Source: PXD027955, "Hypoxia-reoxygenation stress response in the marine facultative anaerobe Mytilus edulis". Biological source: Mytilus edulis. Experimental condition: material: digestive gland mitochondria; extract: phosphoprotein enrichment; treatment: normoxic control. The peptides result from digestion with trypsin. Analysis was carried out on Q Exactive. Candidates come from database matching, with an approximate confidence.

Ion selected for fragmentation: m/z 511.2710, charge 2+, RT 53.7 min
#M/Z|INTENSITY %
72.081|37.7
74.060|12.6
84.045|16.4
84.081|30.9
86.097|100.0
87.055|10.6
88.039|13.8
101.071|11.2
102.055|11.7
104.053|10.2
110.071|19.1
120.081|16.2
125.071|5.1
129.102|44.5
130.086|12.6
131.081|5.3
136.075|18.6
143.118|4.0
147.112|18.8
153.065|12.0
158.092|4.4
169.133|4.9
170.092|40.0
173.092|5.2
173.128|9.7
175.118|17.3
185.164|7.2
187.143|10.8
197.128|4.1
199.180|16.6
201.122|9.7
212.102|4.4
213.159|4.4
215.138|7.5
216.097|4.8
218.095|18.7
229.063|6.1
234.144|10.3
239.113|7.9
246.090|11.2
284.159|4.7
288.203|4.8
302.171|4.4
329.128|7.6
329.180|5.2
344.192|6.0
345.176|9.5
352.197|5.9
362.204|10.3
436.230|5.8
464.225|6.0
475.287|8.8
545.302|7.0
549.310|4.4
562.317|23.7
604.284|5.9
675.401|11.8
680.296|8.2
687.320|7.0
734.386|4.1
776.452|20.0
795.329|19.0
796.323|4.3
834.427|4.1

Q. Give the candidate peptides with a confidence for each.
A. NMTISLQSK, probability 99%

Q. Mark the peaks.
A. 74.060 is imm(T) | 84.045 is imm(Q-NH3) | 84.081 is imm(K-NH3) | 86.097 is imm(L/I) | 87.055 is a1 | 101.071 is imm(Q) | 104.053 is imm(M) | 129.102 is y1-H2O | 130.086 is y1-NH3 | 147.112 is y1 | 218.095 is a2 | 229.063 is b2-NH3 | 234.144 is y2 | 246.090 is b2 | 284.159 is internal-TIS-H2O | 302.171 is internal-TIS | 329.128 is b3-H2O | 329.180 is internal-SLQ | 344.192 is y3-H2O | 345.176 is y3-NH3 | 362.204 is y3 | 475.287 is y4 | 562.317 is y5 | 675.401 is y6 | 776.452 is y7

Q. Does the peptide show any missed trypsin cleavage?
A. No missed sites.

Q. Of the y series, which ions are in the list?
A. y1, y2, y3, y4, y5, y6 and y7.

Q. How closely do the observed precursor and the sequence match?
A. The theoretical value, m/z 511.2710, yields a relative error of +0.1 ppm.